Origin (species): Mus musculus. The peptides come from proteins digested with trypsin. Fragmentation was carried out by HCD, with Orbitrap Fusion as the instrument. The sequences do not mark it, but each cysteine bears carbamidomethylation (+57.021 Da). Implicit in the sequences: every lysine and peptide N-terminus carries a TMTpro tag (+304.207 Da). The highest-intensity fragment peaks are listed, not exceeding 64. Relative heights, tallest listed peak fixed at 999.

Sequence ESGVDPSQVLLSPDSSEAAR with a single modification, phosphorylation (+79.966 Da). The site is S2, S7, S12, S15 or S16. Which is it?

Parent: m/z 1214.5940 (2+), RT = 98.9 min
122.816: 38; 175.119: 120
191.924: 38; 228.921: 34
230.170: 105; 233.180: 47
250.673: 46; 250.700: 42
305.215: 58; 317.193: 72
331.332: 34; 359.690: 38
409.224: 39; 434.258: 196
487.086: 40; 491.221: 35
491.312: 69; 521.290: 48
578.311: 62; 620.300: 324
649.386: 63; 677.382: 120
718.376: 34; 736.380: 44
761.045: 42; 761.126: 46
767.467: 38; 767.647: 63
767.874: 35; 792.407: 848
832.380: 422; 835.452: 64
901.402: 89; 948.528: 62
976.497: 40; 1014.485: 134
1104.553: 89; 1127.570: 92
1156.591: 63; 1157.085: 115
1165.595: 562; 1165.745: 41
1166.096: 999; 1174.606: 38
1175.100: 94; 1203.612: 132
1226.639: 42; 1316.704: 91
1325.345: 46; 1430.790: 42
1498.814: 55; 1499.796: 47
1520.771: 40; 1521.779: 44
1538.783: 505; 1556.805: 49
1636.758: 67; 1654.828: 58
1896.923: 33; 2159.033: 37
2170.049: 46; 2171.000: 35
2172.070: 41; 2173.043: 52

The observation of y6+ at 620.300 and y8+ at 832.380 is consistent with S12 and inconsistent with S15. What is seen for y6+ at 620.300 and y8+ at 832.380 fits S12 and does not fit S16. Modification at S12 explains b8+ at 1104.553, b9+ at 1203.612 and b10+ at 1316.704; modification at S7 does not. The modification is placed on S12, which gives ESGVDPSQVLLS[Phospho]PDSSEAAR.

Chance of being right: 90%
Assigned peaks: {"175.119": "y1+", "305.215": "intact tag", "317.193": "y3+", "434.258": "b1+", "521.290": "b2+", "578.311": "b3+", "620.300": "y6+", "649.386": "a4+", "677.382": "b4+", "792.407": "b5+", "832.380": "y8+", "901.402": "y9-H3PO4+", "976.497": "b7+", "1014.485": "y10-H3PO4+", "1104.553": "b8+", "1127.570": "y11-H3PO4+", "1165.595": "prec-H3PO4++", "1166.096": "prec-H3PO4++ isotope", "1203.612": "b9+", "1226.639": "y12-H3PO4+", "1316.704": "b10+", "1498.814": "b12-H3PO4+", "1538.783": "y15-H3PO4+", "1636.758": "y15+", "1896.923": "y19-H3PO4+"}